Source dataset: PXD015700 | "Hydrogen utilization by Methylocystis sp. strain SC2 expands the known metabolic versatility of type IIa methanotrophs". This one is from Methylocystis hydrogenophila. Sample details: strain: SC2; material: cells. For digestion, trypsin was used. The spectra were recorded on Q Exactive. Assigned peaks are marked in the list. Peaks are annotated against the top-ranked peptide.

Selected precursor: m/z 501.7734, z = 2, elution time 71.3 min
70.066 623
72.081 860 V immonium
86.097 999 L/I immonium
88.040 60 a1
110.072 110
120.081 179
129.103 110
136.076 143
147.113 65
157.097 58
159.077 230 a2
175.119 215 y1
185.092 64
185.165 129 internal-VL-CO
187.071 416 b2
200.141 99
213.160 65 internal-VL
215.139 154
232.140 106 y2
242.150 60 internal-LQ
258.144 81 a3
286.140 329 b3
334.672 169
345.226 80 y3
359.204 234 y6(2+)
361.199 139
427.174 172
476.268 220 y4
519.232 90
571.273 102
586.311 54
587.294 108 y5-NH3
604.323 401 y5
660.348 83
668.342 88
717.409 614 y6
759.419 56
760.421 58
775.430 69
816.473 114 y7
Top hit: DAVLQMLGR - 0.99
PTMs: none; Theoretical neutral mass: 1001.5328 Da; Intensity explained: 66%; Bond coverage: 7 of 8; Neutral mass: 1001.532 Da; Stretches of unproven order: D1-A2